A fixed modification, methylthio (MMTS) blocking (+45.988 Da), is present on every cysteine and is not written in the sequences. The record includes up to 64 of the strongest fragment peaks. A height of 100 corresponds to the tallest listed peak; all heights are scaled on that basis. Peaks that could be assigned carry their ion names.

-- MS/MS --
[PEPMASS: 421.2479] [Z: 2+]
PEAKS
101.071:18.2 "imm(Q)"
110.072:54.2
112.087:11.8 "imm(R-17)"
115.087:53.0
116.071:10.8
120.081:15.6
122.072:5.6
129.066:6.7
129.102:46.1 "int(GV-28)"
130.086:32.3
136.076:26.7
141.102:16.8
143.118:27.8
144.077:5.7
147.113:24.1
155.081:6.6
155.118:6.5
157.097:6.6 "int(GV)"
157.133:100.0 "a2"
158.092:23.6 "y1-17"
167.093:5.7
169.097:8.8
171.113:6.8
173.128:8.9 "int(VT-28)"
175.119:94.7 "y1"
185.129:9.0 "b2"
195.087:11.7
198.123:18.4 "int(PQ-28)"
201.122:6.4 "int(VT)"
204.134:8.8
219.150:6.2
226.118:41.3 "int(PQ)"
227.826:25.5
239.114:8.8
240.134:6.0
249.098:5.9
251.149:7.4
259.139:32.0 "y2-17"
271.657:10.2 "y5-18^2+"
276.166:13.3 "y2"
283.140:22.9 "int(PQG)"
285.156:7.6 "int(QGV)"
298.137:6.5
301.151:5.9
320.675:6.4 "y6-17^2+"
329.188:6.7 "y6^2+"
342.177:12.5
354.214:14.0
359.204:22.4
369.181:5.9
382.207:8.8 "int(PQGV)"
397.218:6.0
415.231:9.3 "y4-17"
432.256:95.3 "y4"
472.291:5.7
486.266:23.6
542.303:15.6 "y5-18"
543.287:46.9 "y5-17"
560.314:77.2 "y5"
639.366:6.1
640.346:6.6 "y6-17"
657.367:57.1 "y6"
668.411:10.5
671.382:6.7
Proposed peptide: AIPQGVTR (firm, 98%)
Mods: none
Precursor error: -0.6 ppm
Backbone bonds with an ion: 5 of 7
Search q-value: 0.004
Source protein: La-related protein 4 (LARP4, Q71RC2)
Residues: 703-710
Taxon: Homo sapiens
Precursor neutral mass: 840.481 Da
Order taken from the database: A1-I2, G5-V6

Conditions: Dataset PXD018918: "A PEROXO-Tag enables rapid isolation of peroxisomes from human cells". Derived from Homo sapiens. The study introduces a peroxisome-targeted 3XHA epitope tag (PEROXO-Tag) and an anti-HA immunoprecipitation workflow for rapid isolation of peroxisomes from HEK293T cells, characterised by proteomics. Conditions of this sample: strain: HEK293T; material: whole-cell lysate; extract: none (whole-cell digest); pool: Control-PEROXO and HA-PEROXO cells combined, high pH fractionated. enzyme=trypsin. Tandem mass spectra were obtained on Q Exactive HF-X.